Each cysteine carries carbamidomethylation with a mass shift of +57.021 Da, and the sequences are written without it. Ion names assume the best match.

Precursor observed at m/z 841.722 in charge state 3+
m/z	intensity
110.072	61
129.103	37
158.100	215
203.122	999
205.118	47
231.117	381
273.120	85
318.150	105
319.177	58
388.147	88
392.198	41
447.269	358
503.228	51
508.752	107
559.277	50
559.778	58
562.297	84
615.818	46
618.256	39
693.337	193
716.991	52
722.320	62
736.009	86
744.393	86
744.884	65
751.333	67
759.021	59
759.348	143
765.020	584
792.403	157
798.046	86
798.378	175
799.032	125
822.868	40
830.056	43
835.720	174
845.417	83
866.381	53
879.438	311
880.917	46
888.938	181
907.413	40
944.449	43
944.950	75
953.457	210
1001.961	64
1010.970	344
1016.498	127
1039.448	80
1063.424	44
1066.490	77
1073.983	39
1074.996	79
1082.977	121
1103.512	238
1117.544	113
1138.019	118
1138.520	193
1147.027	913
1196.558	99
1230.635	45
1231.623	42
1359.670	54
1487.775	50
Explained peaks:
y4+: 447.269
y5+ +D: 562.297
y6+ +M: 693.337
y7+ +V: 792.403
y8+ +S: 879.438
y9+ +H: 1016.498
y9++: 508.752
y10+ +T: 1117.544
y10++: 559.277
y11+ +I: 1230.635
y11++: 615.818
y12+ +E: 1359.670
y13+ +K: 1487.775
y13++: 744.393
y15++ +SD: 845.417
y16++ +S: 888.938
y17++ +E: 953.457
y18++ +D: 1010.970
y19++ +Q: 1074.996
y20++ +G: 1103.512
y20+++: 736.009
y21++ +S: 1147.027
y21+++: 765.020
y22++ +V: 1196.558
y22+++: 798.046
b2+ +MV: 231.117
b3+ +S: 318.150
b5+ +GQ: 503.228
b6+ +D: 618.256
b15++: 822.868
b16++ +S: 866.381
y1-H2O+: 129.103
y17-H2O++: 944.449
y17-NH3++: 944.950
y18-H2O++: 1001.961
y19-NH3++: 1066.490
y21-H2O++: 1138.019
y21-NH3++: 1138.520
b17-NH3++: 907.413
a2+: 203.122
parent-H2O+++: 835.720
int(SGQ): 273.120
int(SGQD): 388.147
imm H: 110.072
y10++ 13C: 559.778
y22+++ 13C: 798.378
First choice: MVSGQDESSDKEITHSVMDSGRK
Posterior probability: 0.99
Lower-ranked matches: nothing close
Formula: C100H167N31O41S2 | Calculated monoisotopic mass: 2522.1377 Da | Bond coverage: 18 of 22 | From protein: Protein DDI1 homolog 1 (DDI1, Q8WTU0) | Protein positions: 372-394 | Organism: Homo sapiens | Observed mass: 2522.144 Da

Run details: Source species: Homo sapiens. The enzyme used for digestion was trypsin. Fragmentation mode: HCD.